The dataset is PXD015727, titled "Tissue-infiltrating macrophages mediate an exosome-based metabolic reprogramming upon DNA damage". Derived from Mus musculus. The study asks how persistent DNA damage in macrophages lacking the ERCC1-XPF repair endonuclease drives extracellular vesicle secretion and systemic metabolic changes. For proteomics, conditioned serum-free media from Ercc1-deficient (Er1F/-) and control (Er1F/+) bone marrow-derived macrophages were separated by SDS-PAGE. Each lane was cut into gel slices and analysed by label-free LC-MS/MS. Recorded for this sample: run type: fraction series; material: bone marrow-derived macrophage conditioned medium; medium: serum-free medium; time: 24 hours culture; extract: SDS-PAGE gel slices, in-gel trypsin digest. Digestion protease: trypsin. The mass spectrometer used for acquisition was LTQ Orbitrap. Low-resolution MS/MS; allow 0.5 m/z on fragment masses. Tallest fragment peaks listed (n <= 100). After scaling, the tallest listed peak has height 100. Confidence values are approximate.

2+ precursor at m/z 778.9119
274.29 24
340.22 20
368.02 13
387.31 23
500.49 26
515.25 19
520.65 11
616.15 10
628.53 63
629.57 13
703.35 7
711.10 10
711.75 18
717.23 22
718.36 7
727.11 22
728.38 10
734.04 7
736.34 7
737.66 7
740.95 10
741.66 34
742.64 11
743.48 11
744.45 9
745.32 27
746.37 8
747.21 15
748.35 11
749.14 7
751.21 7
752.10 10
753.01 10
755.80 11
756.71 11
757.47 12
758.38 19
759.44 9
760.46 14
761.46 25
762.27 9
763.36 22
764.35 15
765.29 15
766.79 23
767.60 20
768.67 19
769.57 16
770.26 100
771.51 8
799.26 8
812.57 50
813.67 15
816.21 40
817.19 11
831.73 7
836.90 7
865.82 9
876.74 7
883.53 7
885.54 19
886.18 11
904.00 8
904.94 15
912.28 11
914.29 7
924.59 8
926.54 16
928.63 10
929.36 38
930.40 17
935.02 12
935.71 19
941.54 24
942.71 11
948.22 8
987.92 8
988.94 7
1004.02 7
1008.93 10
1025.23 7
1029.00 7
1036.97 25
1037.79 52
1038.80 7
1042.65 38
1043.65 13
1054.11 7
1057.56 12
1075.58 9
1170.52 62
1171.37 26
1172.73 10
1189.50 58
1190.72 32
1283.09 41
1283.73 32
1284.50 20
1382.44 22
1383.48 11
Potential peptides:
#1 [Carbamidomethyl]-FYM[Oxidation]TEAIQLIVR - 0.75
Precursor neutral mass: 1555.809 Da
Peak annotations: 274.29 is y2 | 340.22 is a2 | 368.02 is b2 | 387.31 is y3 | 500.49 is y4 | 515.25 is b3 | 616.15 is b4 | 628.53 is y5 | 629.57 is y5 M+1 | 717.23 is a5 | 741.66 is y6 | 742.64 is y6 M+1 | 745.32 is b5 | 746.37 is b5 M+1 | 770.26 is precursor-H2O²⁺ | 812.57 is y7 | 813.67 is y7 M+1 | 816.21 is b6 | 817.19 is b6 M+1 | 924.59 is y8-NH3 | 929.36 is b7 | 930.40 is b7 M+1 | 941.54 is y8 | 942.71 is y8 M+1 | 1042.65 is y9 | 1043.65 is y9 M+1 | 1057.56 is b8 | 1170.52 is b9 | 1171.37 is b9 M+1 | 1189.50 is y10 | 1283.73 is b10